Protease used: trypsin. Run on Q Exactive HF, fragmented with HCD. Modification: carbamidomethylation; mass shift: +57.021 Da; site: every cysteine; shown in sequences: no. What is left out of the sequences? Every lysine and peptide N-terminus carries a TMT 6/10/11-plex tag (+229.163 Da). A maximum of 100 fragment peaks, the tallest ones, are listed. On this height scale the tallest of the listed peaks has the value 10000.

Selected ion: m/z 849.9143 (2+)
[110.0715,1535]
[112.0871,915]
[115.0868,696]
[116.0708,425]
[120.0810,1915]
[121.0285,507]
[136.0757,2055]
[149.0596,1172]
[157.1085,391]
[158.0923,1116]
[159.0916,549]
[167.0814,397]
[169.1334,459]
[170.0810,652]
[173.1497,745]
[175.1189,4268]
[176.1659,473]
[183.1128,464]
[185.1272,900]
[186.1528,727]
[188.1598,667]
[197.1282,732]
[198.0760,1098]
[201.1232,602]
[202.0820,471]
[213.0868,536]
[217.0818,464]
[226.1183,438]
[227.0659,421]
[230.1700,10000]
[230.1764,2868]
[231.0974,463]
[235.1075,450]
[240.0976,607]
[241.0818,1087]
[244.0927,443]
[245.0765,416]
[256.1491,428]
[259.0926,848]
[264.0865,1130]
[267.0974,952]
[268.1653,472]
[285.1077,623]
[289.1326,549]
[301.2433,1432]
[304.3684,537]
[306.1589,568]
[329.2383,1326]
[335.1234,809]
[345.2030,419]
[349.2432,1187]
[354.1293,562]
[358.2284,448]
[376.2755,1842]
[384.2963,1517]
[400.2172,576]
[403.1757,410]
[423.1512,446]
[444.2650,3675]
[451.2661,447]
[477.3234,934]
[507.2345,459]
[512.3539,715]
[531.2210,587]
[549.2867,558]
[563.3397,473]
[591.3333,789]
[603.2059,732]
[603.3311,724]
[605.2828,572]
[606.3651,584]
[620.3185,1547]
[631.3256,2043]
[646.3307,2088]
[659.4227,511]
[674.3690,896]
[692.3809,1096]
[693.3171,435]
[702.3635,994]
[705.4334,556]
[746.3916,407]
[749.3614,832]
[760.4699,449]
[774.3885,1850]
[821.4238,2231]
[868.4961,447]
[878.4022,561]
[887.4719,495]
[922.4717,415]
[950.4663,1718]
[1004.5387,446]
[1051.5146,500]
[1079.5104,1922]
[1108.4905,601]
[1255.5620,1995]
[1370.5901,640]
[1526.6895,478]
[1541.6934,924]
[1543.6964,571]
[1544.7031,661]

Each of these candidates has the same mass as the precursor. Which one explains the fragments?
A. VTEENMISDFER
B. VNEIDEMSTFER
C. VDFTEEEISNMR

C

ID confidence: confident, 99%
Interpreted peaks: 175.1189 is y1, 306.1589 is y2, 507.2345 is y4, 620.3185 is y5, 749.3614 is y6, 878.4022 is y7, 1108.4905 is y9, 1255.5620 is y10, 1370.5901 is y11, 329.2383 is b1, 444.2650 is b2, 591.3333 is b3, 692.3809 is b4, 821.4238 is b5, 950.4663 is b6, 1079.5104 is b7, 157.1085 is y1-H2O, 158.0923 is y1-NH3, 289.1326 is y2-NH3, 403.1757 is y3-NH3, 674.3690 is b4-H2O, 301.2433 is a1, 563.3397 is a3, 922.4717 is a6, 1051.5146 is a7, 112.0871 is imm(R-NH3), 120.0810 is imm(F), 230.1700 is intact tag